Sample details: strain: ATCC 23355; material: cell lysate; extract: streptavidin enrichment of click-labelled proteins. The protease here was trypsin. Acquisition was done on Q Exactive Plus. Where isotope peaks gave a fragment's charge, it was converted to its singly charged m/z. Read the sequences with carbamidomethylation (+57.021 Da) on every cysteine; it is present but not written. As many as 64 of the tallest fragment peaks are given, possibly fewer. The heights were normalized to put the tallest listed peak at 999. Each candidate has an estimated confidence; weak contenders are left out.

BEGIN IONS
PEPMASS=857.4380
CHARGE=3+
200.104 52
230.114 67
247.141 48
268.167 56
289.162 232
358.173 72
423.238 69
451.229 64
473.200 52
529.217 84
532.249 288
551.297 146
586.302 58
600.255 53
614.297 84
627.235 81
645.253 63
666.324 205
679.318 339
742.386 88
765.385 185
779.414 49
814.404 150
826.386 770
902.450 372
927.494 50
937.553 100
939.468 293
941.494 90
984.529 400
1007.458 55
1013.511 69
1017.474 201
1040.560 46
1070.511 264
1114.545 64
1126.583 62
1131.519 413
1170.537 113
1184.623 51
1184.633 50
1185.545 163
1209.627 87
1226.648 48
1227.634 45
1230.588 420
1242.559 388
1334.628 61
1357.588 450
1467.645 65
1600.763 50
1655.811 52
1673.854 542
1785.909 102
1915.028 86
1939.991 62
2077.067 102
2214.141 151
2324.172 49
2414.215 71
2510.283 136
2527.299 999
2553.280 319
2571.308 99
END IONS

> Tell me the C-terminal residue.
Arginine (R)

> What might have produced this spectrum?
IAEHYK(+43.01)LDLTIVNDHVDQTFR
Estimated confidence: good

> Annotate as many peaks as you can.
423.238 y(3) +TFR; 551.297 y(4) +Q; 666.324 y(5) +D; 765.385 y(6) +V; 902.450 y(7) +H; 1017.474 y(8) +D; 1131.519 y(9) +N; 1230.588 y(10) +V; 779.414 y(13)++ +LTI; 1785.909 y(15) +LD; 451.229 b(4); 614.297 b(5) +Y; 1013.511 b(8) +K(+43.01)LD; 1126.583 b(9) +L; 1227.634 b(10) +T; 1655.811 y(14)-NH3; 1939.991 y(16)-NH3; 1209.627 b(10)-H2O; 586.302 a(5)